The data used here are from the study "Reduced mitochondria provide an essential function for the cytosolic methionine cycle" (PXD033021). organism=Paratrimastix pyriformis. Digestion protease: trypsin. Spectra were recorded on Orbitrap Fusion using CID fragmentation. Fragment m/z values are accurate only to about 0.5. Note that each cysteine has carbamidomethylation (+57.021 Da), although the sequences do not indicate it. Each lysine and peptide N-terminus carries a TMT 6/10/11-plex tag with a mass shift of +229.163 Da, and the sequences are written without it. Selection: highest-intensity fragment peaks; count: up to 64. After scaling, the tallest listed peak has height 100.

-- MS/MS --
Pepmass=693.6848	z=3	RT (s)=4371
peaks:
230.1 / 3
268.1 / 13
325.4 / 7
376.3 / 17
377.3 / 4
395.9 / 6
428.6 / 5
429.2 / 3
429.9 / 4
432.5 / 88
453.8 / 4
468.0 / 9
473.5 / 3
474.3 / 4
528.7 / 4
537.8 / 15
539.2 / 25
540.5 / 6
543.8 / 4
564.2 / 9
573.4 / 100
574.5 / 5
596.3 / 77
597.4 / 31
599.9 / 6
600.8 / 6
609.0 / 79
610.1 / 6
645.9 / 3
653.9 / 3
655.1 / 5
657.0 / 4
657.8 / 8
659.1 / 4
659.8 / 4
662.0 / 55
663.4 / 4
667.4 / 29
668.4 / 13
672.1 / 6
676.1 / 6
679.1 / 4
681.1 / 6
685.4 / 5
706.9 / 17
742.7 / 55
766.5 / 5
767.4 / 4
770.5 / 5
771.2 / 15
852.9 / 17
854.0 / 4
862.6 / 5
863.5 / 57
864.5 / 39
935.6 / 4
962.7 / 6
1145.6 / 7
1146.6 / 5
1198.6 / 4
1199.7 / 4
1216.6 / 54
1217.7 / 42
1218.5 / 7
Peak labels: 376.3 (y1); 539.2 (y2); 596.3 (y3); 667.4 (y4); 766.5 (y5); 863.5 (y6); 432.5 (y6++); 468.0 (y7++); 537.8 (b8++); 1145.6 (b9); 573.4 (b9++); 1216.6 (b10); 609.0 (b10++); 706.9 (b12++); 742.7 (b13++); 771.2 (b14++); 852.9 (b15++); 564.2 (b9-H2O++); 377.3 (y1 M+1); 597.4 (y3 M+1); 668.4 (y4 M+1); 864.5 (y6 M+1); 1146.6 (b9 M+1); 1217.7 (b10 M+1)
ID: GGQEDDDQAAPVAGYK - 90%
Mods: only the fixed ones; Calculated monoisotopic mass: 2078.0322 Da; Matched intensity: 76%; Protein: Zinc finger protein (PAPYR_2714, A0ABQ8UU35); Position in protein: 585-600; Taxon: Paratrimastix pyriformis; Precursor neutral mass: 2078.033 Da